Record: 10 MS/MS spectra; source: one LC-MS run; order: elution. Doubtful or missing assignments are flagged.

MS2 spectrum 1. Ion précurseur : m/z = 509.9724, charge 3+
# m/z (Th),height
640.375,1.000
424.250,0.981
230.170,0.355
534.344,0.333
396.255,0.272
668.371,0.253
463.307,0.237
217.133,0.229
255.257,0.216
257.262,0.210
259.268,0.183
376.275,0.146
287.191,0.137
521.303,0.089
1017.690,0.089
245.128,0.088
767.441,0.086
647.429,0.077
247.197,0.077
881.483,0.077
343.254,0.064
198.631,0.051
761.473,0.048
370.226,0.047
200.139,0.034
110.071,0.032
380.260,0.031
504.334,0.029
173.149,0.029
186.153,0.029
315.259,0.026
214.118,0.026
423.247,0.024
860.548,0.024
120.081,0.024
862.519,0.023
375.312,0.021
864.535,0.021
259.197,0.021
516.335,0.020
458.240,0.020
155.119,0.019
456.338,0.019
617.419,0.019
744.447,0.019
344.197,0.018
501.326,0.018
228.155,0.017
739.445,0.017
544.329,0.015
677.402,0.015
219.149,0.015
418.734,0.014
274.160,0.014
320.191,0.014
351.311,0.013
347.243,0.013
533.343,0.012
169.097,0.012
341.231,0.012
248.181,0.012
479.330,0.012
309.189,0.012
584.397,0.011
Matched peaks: 376.28 = y1 +K[+229.1629], 463.31 = y2 +S, 534.34 = y3 +A, 647.43 = y4 +I, 761.47 = y5 +N, 860.55 = y6 +V, 287.19 = b1 +[+229.1629]-G, 424.25 = b2 +H, 521.30 = b3 +P, 668.37 = b4 +F, 767.44 = b5 +V, 881.48 = b6 +N, 516.34 = y3-H2O, 744.45 = y5-NH3, 259.20 = a1, 396.26 = a2, 640.38 = a4, 739.45 = a5, 214.12 = int(VN), 217.13 = int(PF-CO), 245.13 = int(PF), 344.20 = int(PFV), 458.24 = int(PFVN), 110.07 = imm H, 120.08 = imm F, 230.17 = whole tag
Putative peptide: [+229.1629]-GHPFVNIASK[+229.1629] (prob. 0.99)
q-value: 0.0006; Taxon: Pisum sativum; Stretches of unproven order: none

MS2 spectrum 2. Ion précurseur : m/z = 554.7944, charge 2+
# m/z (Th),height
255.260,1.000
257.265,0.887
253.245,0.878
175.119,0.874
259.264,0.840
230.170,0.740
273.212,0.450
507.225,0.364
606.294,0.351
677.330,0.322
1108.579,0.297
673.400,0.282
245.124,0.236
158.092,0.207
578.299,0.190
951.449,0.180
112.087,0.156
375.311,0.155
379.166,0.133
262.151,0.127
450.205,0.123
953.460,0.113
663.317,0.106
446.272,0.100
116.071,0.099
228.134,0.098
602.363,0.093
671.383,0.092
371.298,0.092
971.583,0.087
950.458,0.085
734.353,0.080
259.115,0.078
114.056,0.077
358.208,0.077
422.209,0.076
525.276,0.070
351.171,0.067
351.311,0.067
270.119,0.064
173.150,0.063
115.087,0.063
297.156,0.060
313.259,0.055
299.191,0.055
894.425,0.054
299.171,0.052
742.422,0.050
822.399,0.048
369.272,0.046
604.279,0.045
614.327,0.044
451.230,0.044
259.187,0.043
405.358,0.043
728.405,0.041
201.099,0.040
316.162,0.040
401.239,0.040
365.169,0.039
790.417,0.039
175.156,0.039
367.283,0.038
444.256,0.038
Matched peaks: 175.12 = y1 +R, 446.27 = y4 +ASL, 602.36 = y6 +GV, 450.21 = b2 +[+229.1629]-AC[+45.9877], 507.23 = b3 +G, 663.32 = b5 +GV, 734.35 = b6 +A, 158.09 = y1-NH3, 358.21 = y3-NH3, 273.21 = a1, 422.21 = a2, 1108.58 = precursor, 228.13 = int(GVA), 112.09 = imm R-NH3, 230.17 = whole tag
Putative peptide: [+229.1629]-AC[+45.9877]GGVASLR (prob. 0.35); alternatively something unlisted (prob. 0.65)

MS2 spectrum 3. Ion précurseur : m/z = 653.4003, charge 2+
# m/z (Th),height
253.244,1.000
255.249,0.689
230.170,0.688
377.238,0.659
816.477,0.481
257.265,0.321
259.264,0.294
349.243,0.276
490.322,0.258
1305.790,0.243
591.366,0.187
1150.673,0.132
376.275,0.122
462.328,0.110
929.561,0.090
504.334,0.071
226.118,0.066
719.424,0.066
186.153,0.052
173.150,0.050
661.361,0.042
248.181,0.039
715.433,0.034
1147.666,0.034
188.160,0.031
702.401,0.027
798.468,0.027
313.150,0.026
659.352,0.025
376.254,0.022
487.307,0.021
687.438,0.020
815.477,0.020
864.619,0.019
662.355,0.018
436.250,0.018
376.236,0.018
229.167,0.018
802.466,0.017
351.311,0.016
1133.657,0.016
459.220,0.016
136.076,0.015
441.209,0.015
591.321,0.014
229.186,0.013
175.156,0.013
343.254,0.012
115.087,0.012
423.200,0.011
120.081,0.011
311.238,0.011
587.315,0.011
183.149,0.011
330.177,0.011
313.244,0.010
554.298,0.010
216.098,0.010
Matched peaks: no ion series assigned
Putative peptide: no reliable match

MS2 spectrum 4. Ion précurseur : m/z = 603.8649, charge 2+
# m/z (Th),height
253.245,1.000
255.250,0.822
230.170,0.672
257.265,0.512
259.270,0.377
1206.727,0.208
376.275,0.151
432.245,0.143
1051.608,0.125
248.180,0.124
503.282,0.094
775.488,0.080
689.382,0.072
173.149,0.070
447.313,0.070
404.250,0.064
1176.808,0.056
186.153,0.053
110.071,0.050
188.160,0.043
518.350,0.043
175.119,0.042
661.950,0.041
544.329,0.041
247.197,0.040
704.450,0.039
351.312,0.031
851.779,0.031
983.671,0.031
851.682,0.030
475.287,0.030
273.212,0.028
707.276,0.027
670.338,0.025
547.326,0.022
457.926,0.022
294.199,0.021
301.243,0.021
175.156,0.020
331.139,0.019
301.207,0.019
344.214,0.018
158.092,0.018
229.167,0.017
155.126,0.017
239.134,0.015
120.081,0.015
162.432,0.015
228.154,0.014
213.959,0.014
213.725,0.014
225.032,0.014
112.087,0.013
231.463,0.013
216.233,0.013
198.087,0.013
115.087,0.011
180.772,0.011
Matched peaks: 376.28 = y1 +K[+229.1629], 447.31 = y2 +A, 518.35 = y3 +A, 704.45 = y5 +VS, 775.49 = y6 +A, 432.25 = b1 +[+229.1629]-W[+15.9949], 503.28 = b2 +A, 689.38 = b4 +VS, 344.21 = y5-NH3^2+, 404.25 = a1, 475.29 = a2, 1206.73 = precursor, 230.17 = whole tag
Putative peptide: [+229.1629]-W[+15.9949]AVSAAK[+229.1629] (prob. 0.40); alternatively something unlisted (prob. 0.60)

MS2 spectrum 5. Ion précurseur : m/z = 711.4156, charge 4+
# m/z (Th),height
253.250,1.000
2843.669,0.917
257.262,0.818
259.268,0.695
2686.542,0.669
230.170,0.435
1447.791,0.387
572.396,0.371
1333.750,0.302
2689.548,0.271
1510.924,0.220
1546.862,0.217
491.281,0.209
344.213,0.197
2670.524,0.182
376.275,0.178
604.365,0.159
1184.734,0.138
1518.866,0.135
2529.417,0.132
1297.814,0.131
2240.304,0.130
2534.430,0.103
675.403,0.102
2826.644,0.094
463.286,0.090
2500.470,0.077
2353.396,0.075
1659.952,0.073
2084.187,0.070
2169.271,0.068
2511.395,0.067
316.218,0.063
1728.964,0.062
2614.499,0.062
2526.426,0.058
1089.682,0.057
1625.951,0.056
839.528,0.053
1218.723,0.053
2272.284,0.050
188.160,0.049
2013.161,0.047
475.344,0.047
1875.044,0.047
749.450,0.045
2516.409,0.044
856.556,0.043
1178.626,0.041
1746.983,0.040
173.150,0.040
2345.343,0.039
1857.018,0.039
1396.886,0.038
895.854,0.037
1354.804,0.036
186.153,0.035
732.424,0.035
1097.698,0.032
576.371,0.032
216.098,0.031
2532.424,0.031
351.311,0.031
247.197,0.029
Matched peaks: 1510.92 = y11, 344.21 = b1 +[+229.1629]-N, 1333.75 = b18^2+, 316.22 = a1, 230.17 = whole tag
Putative peptide: [+229.1629]-NDSLAQDK[+229.1629]PLK[+229.1629]QRLGQEGR as its M+2 isotope (prob. 0.30); alternatively something unlisted (prob. 0.70)

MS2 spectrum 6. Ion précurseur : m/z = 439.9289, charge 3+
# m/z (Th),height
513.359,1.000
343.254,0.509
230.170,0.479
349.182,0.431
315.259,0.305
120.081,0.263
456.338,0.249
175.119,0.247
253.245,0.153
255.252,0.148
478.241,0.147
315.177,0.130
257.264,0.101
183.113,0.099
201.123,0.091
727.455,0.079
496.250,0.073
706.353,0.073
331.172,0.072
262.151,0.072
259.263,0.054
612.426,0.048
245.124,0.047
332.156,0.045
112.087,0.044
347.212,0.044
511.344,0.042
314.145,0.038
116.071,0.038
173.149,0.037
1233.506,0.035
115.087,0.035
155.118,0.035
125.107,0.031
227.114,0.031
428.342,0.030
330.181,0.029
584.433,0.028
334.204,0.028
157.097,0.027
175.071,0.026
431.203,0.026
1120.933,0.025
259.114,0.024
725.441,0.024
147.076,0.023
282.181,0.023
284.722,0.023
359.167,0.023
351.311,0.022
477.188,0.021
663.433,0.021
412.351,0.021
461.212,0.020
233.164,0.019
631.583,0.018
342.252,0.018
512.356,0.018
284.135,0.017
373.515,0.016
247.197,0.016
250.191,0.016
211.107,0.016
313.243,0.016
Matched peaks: no ion series assigned
Putative peptide: no reliable match

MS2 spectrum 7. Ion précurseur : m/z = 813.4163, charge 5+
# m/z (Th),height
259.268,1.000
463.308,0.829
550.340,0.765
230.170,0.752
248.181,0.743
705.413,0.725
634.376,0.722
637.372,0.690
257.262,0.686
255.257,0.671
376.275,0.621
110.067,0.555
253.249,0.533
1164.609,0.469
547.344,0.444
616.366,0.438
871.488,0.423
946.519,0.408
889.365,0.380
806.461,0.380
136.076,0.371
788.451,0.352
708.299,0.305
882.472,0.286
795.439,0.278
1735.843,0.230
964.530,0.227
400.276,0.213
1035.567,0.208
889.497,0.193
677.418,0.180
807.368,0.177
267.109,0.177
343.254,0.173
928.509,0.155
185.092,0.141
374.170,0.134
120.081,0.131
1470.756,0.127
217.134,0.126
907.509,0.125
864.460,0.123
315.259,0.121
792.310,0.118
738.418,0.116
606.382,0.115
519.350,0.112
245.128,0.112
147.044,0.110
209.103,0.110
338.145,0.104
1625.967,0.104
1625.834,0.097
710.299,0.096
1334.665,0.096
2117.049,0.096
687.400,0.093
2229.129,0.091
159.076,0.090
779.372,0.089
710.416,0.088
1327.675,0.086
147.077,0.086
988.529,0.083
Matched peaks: 376.28 = y1 +K[+229.1629], 889.50 = y5, 400.28 = b2 +[+229.1629]-VA, 871.49 = b11^2+, 964.53 = b12^2+ +W, 1334.67 = b18^2+, 2117.05 = y15-H2O, 705.41 = b9-H2O^2+, 120.08 = imm F, 136.08 = imm Y, 230.17 = whole tag
Putative peptide: [+229.1629]-VANESGK[+229.1629]PWQWWDYVTDFSIRC[+45.9877]PMREK[+229.1629] as its M+1 isotope (prob. 0.60); alternatively something unlisted (prob. 0.40)

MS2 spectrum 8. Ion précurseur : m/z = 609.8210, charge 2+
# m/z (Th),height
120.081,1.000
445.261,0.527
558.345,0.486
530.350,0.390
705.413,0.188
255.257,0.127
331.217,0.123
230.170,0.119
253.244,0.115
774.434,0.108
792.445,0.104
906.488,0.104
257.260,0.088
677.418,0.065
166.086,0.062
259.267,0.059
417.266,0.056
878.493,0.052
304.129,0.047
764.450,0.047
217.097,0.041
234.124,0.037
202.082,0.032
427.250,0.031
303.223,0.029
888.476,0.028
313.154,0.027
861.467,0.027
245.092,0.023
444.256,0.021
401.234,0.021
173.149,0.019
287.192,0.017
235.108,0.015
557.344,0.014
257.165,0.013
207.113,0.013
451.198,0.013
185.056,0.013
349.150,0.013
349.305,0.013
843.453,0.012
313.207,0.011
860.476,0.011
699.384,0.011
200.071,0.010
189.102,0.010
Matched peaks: 166.09 = y1 +F, 313.15 = y2 +F, 331.22 = b1 +[+229.1629]-T, 445.26 = b2 +N, 558.35 = b3 +I, 705.41 = b4 +F, 792.45 = b5 +S, 906.49 = b6 +N, 427.25 = b2-H2O, 774.43 = b5-H2O, 888.48 = b6-H2O, 303.22 = a1, 417.27 = a2, 530.35 = a3, 677.42 = a4, 764.45 = a5, 878.49 = a6, 202.08 = int(SN), 207.11 = int(FS-CO), 217.10 = int(FS-H2O), 235.11 = int(FS), 349.15 = int(FSN), 120.08 = imm F, 230.17 = whole tag
Putative peptide: [+229.1629]-TNIFSNFF (prob. 0.99)
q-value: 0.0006; Taxon: Pisum sativum; Stretches of unproven order: none

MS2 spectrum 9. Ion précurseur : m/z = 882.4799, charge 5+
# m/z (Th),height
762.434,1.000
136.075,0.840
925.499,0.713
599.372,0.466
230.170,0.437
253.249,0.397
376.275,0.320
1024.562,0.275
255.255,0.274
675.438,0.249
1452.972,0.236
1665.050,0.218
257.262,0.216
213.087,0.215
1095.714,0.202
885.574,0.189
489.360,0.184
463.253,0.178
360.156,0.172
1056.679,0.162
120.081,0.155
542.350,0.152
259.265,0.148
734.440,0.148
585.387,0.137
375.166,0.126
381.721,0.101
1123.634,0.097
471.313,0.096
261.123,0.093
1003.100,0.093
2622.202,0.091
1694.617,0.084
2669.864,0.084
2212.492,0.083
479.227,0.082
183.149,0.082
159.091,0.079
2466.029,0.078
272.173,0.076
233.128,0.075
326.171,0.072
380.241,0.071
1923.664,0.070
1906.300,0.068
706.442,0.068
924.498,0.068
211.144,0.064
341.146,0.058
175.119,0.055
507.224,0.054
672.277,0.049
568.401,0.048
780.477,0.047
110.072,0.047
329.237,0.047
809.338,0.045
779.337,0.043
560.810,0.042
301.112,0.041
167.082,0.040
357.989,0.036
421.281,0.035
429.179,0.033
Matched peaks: 376.28 = y1 +K[+229.1629], 489.36 = y2 +I, 675.44 = y3 +W, 885.57 = y5 +PI, 1095.71 = y7 +PL, 1452.97 = y8 +K[+229.1629], 1665.05 = y10 +PD, 1003.10 = y13^2+ +PEN, 329.24 = b1 +[+229.1629]-V, 471.31 = b3 +AA, 542.35 = b4 +A, 599.37 = b5 +G, 762.43 = b6 +Y, 925.50 = b7 +Y, 1024.56 = b8 +V, 1123.63 = b9 +V, 734.44 = a6, 183.15 = int(PL-CO), 211.14 = int(PL), 213.09 = int(PD), 233.13 = int(PY-CO), 261.12 = int(PY), 301.11 = int(NGE), 341.15 = int(NPE), 360.16 = int(PDF), 375.17 = int(PYN), 421.28 = int(PLPI), 507.22 = int(PDFF), 568.40 = int(K[+229.1629]PL), 780.48 = int(PDK[+229.1629]PL), 120.08 = imm F, 136.08 = imm Y, 159.09 = imm W, 230.17 = whole tag
Putative peptide: [+229.1629]-VAAAGYYVVVPDFFNGEPYNPENPDK[+229.1629]PLPIWIK[+229.1629] as its M+1 isotope (prob. 0.50); alternatively [+229.1629]-VAAAGYYVVVPDFFN[+0.9840]GEPYNPENPDK[+229.1629]PLPIWIK[+229.1629] (prob. 0.40); alternatively [+229.1629]-VAAAGYYVVVPDFFNGEPYN[+0.9840]PENPDK[+229.1629]PLPIWIK[+229.1629] (prob. 0.05)
Either deamidation, or the instrument picked a heavier isotope.
Taxon: Pisum sativum

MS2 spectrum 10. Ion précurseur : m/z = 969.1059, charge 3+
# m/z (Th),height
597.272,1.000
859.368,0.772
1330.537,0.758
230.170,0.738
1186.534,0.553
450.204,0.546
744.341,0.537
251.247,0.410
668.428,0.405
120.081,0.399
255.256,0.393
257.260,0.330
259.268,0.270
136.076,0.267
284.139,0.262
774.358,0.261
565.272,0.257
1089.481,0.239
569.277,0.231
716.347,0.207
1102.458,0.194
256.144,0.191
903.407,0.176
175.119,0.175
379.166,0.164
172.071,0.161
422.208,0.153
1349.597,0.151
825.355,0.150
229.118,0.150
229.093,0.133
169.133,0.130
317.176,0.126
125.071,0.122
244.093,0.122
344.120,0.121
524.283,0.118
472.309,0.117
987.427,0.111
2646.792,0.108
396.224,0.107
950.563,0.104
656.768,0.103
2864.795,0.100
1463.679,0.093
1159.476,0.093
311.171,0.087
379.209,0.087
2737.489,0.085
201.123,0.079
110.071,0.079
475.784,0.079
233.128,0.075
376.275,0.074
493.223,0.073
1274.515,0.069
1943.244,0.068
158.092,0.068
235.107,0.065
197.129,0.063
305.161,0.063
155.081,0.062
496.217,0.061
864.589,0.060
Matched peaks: 175.12 = y1 +R, 379.21 = y3 +GF, 774.36 = y6 +TYM, 903.41 = y7 +E, 1089.48 = y8 +W, 1186.53 = y9 +P, 1349.60 = y10 +Y, 379.17 = b1 +[+229.1629]-C[+45.9877], 450.20 = b2 +A, 597.27 = b3 +F, 744.34 = b4 +F, 859.37 = b5 +D, 987.43 = b6 +Q, 1102.46 = b7 +D, 1159.48 = b8 +G, 1330.54 = b10 +NG, 158.09 = y1-NH3, 305.16 = y2-NH3, 493.22 = y4-NH3, 422.21 = a2, 569.28 = a3, 716.35 = a4, 172.07 = int(GN), 229.09 = int(GNG), 244.09 = int(DQ), 256.14 = int(PW-CO), 284.14 = int(PW), 344.12 = int(DGNG), 120.08 = imm F, 136.08 = imm Y, 230.17 = whole tag
Putative peptide: [+229.1629]-C[+45.9877]AFFDQDGNGIIYPWETYMGFR (prob. 0.90)
Taxon: Pisum sativum

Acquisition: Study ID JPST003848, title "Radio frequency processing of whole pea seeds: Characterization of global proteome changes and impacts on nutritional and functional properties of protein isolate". Biological source: Lathyrus oleraceus subsp. oleraceus. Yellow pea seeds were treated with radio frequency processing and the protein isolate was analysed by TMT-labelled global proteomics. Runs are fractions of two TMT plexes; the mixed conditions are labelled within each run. Conditions of this sample: material: seed protein isolate. Enzyme: trypsin. Which instrument? Q Exactive.